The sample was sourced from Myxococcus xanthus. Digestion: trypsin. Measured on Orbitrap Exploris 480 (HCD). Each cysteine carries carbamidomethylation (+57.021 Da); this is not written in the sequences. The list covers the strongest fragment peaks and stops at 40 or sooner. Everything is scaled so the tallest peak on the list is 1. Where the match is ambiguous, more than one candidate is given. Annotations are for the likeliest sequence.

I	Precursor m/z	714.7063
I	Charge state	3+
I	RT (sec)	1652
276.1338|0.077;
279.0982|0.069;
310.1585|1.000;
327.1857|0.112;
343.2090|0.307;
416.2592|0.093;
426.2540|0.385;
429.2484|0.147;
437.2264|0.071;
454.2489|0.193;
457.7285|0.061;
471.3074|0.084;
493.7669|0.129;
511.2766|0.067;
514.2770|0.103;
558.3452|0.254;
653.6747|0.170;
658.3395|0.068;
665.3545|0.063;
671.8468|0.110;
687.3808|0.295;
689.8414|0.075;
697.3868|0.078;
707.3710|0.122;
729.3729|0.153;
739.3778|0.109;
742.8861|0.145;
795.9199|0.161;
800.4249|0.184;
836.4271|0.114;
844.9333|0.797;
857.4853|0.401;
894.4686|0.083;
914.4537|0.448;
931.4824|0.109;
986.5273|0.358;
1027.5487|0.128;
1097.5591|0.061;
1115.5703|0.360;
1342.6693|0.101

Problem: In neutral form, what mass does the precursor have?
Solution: Applying (m/z − 1.00728) × 3 yields 2141.097 Da.

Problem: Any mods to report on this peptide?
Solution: Yes, record biotinylation on K1.

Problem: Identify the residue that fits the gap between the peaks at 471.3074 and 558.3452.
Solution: The match is serine (S): gap 87.0378, residue mass 87.0320.

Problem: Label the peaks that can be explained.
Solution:
| m/z | ion |
|---|---|
| 343.2090 | y3 |
| 471.3074 | y4 |
| 558.3452 | y5 |
| 687.3808 | y6 |
| 857.4853 | y8 |
| 429.2484 | y8^2+ |
| 986.5273 | y9 |
| 493.7669 | y9^2+ |
| 1115.5703 | y10 |
| 671.8468 | y12^2+ |
| 707.3710 | y13^2+ |
| 742.8861 | y14^2+ |
| 844.9333 | y16^2+ |
| 894.4686 | y17^2+ |
| 454.2489 | b2 |
| 511.2766 | b3 |
| 658.3395 | b4 |
| 729.3729 | b5 |
| 800.4249 | b6 |
| 914.4537 | b7 |
| 457.7285 | b7^2+ |
| 1027.5487 | b8 |
| 514.2770 | b8^2+ |
| 1342.6693 | b11 |
| 1097.5591 | y10-H2O |
| 836.4271 | y16-NH3^2+ |
| 437.2264 | b2-NH3 |
| 327.1857 | a1 |
| 426.2540 | a2 |
| 276.1338 | int. GFA |

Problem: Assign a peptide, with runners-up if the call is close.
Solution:
1. K[Biotin]VGFAANIEEGLESKPAR, 90%

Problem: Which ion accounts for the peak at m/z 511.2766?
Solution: It is b3 at m/z 511.2766: the first 3 residues (KVG), charge 1+.

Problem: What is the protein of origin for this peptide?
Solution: Large ribosomal subunit protein uL5 (rplE, A0AAE6G0D8), residues 24 to 41.

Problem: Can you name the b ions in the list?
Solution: b2, b3, b4, b5, b6, b7, b8 and b11.